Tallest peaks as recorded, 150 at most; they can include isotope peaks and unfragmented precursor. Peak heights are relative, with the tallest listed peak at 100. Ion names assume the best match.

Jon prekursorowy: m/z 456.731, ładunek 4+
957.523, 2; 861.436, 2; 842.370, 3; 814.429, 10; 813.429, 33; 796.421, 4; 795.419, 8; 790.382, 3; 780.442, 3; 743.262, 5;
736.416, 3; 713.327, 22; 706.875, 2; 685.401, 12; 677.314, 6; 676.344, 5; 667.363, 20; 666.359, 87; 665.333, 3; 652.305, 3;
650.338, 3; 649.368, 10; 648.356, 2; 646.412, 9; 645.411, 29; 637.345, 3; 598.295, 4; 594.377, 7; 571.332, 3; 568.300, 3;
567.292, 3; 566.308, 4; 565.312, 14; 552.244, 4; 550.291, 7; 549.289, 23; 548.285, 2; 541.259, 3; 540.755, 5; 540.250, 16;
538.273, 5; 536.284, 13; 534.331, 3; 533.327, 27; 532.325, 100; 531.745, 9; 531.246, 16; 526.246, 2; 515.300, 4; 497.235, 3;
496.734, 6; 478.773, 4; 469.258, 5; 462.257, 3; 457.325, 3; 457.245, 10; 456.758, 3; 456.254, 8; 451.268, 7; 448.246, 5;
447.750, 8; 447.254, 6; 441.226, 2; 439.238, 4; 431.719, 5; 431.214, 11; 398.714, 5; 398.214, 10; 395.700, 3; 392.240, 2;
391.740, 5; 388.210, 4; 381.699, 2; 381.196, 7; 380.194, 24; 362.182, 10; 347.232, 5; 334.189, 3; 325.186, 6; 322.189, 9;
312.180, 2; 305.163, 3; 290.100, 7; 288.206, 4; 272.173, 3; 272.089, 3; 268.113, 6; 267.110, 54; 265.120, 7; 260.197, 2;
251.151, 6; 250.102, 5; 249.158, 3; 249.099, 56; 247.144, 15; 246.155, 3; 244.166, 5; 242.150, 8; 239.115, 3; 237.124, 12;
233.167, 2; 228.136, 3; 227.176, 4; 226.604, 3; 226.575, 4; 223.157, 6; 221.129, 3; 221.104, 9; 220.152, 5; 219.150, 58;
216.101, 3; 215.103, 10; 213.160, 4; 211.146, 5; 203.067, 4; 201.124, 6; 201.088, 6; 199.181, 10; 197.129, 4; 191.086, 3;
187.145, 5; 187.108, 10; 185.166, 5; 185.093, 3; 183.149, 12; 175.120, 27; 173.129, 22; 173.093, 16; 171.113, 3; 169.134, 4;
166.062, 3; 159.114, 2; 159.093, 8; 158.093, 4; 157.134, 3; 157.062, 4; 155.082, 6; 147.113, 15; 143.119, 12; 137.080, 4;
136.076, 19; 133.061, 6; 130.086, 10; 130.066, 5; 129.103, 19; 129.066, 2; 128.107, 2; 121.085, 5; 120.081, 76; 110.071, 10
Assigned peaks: y5 (549.289), y1-H2O (129.103), b10-H2O++ (531.246), b5 (540.250), y1 (147.113), y11-H2O++ (565.312), b8++ (431.214), H immonium (110.071), y1-NH3 (130.086), b10-H2O++ isotope (531.745), b3 (290.100), y5 isotope (550.291), b9++ (496.734), b6 (677.314), y3 (347.232), b8++ isotope (431.719), b2 (203.067), b3-H2O (272.089), b7++ (395.700), b7 (790.382), y4 (462.257), b9++ isotope (497.235), b8 (861.436), y6 (648.356), y2 (260.197)
Interpretation: SDSIHHIAMSPVSDSLK
Assignment confidence: 90%
Alternatives: none close
Modifications: none; Chemical formula: C77H126N22O27S; Theoretical neutral mass: 1822.8883 Da; Share of listed intensity explained: 14%; Cleavages seen: 13 of 16; Protein match: (thale cress) hypothetical protein (At3g20680, A0A384KMG1); Protein's organism: Arabidopsis thaliana; Neutral mass: 1822.895 Da; Order taken from the database: S1-D2, I4-H5, S10-P11

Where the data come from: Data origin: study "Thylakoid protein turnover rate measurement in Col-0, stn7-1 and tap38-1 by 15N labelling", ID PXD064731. Species of origin: Arabidopsis thaliana. Sample details: strain: Col-0; genotype: wild type; treatment: 15N metabolic labelling. Proteins were cut into peptides with trypsin. The measurements used Orbitrap Exploris 240 as the mass spectrometer and HCD for fragmentation.